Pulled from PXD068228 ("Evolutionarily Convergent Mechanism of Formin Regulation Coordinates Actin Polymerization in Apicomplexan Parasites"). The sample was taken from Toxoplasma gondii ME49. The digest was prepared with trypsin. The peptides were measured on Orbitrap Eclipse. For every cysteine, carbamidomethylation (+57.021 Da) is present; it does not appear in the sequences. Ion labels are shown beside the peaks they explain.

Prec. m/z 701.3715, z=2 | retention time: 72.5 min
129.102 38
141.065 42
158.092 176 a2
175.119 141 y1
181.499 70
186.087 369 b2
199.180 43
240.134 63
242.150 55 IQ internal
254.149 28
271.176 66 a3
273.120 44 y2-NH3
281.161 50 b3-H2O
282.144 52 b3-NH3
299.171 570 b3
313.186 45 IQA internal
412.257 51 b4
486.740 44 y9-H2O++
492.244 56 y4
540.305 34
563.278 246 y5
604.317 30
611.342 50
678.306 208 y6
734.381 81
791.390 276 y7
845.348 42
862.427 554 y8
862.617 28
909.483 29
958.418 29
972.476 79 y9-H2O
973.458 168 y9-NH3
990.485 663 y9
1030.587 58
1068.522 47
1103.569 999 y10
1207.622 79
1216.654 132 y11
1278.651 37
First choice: NAIIQAIDATTDR (0.99)
Elemental formula: C58H100N18O22
Mass error: +1.8 ppm
Share of listed intensity explained: 86%
Cleavages seen: 9 of 12
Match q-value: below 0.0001
Protein: Pyrroline-5-carboxylate reductase (TGME49_236070, S8ETF2)
Taxon: Toxoplasma gondii